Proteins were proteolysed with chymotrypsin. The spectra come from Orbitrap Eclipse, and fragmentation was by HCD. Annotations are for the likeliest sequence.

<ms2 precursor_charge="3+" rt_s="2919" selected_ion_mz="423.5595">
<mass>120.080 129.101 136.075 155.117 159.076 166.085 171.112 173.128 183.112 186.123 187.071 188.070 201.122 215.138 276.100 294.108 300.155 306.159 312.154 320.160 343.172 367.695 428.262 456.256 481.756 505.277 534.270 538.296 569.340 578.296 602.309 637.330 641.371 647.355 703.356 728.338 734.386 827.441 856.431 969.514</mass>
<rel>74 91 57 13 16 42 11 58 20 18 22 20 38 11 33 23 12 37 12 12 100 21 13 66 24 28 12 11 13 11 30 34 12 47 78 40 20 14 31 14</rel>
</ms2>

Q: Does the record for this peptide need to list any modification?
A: No, there is none to report.

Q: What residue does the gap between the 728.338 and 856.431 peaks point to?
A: Between the peaks lies a gap of 128.093, matching lysine (K), for which the residue mass is 128.095.

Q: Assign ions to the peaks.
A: 166.085: y1 +F; 728.338: y6; 856.431: y7 +K; 969.514: y8 +L; 578.296: y10²⁺ +GE; 171.112: b2 +LG; 300.155: b3 +E; 343.172: internal RGE; 120.080: immonium F; 136.075: immonium Y

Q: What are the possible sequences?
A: LGELKGRGEYF
How sure: very strong, 99%